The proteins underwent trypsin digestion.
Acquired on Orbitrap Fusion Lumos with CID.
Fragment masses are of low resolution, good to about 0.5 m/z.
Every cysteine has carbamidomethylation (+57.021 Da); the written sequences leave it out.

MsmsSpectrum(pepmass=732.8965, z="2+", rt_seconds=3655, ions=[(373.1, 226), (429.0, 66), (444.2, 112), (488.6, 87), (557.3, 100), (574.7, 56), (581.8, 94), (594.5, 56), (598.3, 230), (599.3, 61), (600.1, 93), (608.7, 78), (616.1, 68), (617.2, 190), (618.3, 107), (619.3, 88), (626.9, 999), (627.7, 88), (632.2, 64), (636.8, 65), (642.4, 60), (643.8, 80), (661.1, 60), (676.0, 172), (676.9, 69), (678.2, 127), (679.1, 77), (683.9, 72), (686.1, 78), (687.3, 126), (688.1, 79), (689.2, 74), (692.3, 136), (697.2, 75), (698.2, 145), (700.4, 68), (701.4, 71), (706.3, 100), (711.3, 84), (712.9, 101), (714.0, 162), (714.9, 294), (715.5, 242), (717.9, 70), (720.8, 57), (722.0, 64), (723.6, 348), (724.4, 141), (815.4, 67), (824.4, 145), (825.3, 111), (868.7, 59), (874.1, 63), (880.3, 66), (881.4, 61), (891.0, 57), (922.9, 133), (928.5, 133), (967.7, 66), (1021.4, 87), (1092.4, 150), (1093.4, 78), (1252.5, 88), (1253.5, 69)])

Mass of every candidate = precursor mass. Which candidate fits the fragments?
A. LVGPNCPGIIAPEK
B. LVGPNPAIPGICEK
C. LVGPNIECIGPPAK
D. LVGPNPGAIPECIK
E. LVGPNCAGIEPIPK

Choice A (LVGPNCPGIIAPEK).

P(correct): 99%
Assignments:
m/z 373.1: y3
m/z 444.2: y4
m/z 557.3: y5
m/z 598.3: y11++
m/z 626.9: y12++
m/z 723.6: precursor-H2O++
m/z 824.4: y8
m/z 1021.4: b10
m/z 1092.4: b11
m/z 1093.4: b11 isotope
m/z 1252.5: y12
m/z 1253.5: y12 isotope